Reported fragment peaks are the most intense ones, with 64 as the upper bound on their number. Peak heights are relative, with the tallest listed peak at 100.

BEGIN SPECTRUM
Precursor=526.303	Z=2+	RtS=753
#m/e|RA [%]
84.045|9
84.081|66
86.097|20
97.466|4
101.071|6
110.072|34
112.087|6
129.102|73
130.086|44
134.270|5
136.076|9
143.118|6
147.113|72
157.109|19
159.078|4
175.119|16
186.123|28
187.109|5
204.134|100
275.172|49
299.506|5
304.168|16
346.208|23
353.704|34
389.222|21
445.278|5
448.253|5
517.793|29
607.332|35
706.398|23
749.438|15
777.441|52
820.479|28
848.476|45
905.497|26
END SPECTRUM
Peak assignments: y2 204.13; y1-H2O 129.10; y1 147.11; immonium K-NH3 84.08; b7 777.44; y3 275.17; b8 848.48; y1-NH3 130.09; b5 607.33; immonium H 110.07; b6^2+ 353.70; precursor-NH3^2+ 517.79; a8 820.48; y2-H2O 186.12; b9 905.50; b6 706.40; y4 346.21; b7^2+ 389.22; immonium L/I 86.10; b5^2+ 304.17; a7 749.44; immonium E-H2O 84.05; immonium R-NH3 112.09; y5 445.28; y2-NH3 187.11; y9^2+ 448.25
Best match: RHLAEVAAGK
Chance of being right: 99%
PTMs: none | Theoretical neutral mass: 1050.5934 Da | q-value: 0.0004 | Order not shown by the fragments: H2-E5

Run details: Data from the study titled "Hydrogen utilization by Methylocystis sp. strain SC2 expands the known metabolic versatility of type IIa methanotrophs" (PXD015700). Origin (species): Methylocystis hydrogenophila. The protein sample was treated with trypsin for digestion. MS used: Q Exactive.